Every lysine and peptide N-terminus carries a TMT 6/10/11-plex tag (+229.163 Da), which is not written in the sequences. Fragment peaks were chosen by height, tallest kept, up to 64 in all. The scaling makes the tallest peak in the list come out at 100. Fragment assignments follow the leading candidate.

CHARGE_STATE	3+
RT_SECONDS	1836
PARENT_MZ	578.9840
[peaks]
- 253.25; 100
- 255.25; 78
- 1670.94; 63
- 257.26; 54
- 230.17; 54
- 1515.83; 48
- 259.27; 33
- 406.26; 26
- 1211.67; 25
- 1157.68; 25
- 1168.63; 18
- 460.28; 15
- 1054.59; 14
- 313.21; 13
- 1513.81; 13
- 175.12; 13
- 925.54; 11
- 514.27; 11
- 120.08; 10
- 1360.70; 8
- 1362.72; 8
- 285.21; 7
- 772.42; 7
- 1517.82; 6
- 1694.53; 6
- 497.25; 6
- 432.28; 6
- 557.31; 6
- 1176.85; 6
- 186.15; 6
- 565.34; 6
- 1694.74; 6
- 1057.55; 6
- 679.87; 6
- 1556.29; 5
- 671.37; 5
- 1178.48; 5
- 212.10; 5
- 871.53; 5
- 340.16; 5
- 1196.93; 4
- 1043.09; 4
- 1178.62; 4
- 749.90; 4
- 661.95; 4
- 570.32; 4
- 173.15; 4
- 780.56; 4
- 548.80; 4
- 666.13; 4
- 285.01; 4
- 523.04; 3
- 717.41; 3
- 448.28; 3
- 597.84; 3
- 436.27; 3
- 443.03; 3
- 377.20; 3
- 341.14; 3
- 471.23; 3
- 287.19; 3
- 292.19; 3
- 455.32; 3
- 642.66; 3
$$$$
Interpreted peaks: y1 at 175.12, y4 at 514.27, y5 at 871.53, y5^2+ at 436.27, y8 at 1211.67, y9^2+ at 679.87, b1 at 377.20, y4-NH3 at 497.25, y7-H2O^2+ at 548.80, b2-CH4SO at 460.28, b4-CH4SO at 671.37, b6-CH4SO at 1157.68, immonium F at 120.08, tag ion at 230.17
Assignment: M[Oxidation]FPNEKPNQR
Match probability: 90%
Precursor error: +0.7 ppm
Intensity explained: 22%
Bond coverage: 5 of 9
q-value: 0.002
Observed mass: 1733.930 Da

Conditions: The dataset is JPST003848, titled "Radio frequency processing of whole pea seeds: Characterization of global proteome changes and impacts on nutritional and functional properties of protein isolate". The origin of the sample is Lathyrus oleraceus subsp. oleraceus. Experimental condition: material: seed protein isolate. Digestion of the proteins employed trypsin. Spectra were acquired on Q Exactive.